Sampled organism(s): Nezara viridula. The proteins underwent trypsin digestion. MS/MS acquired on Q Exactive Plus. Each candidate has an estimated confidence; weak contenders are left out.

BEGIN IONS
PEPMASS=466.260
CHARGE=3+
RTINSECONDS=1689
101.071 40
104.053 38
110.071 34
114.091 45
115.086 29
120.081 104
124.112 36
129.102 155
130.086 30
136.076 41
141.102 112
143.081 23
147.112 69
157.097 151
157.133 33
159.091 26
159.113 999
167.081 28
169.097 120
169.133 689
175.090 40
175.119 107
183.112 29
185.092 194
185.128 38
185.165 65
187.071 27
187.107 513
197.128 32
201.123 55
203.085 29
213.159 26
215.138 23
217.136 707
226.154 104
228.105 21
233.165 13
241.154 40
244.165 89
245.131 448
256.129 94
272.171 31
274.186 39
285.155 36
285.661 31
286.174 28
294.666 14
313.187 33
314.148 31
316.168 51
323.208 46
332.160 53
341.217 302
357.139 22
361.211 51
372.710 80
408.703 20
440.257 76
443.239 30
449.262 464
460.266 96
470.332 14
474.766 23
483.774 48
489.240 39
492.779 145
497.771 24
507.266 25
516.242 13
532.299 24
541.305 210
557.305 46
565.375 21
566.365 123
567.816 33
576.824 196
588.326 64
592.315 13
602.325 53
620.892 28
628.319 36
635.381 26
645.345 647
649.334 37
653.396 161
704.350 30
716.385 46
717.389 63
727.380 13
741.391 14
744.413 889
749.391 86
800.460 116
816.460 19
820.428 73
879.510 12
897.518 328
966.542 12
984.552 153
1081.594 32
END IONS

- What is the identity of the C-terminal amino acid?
  Lysine, i.e. K.

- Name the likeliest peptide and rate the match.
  {"LMAPSPFSPKPPK": 0.99}

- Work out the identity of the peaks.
  104.053: immonium M
120.081: immonium F
129.102: y1-H2O
130.086: y1-NH3
147.112: y1
217.136: a2
226.154: y2-H2O
244.165: y2
245.131: b2
256.129: internal-APS
313.187: internal-SPK
314.148: internal-SPF-H2O
316.168: b3
323.208: y3-H2O
332.160: internal-SPF
341.217: y3
440.257: y8-H2O++
449.262: y8++
483.774: y9-H2O++
492.779: y9++
516.242: internal-PSPFS
532.299: y10-H2O++
541.305: y10++
557.305: internal-PFSPK
566.365: y5
567.816: y11-H2O++
576.824: y11++
635.381: y6-H2O
653.396: y6
800.460: y7
879.510: y8-H2O
897.518: y8
966.542: y9-H2O
984.552: y9
1081.594: y10

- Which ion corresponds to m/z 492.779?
  The peak at m/z 492.779 is assigned to y9++, which represents the last 9 residues (SPFSPKPPK), charge 2+.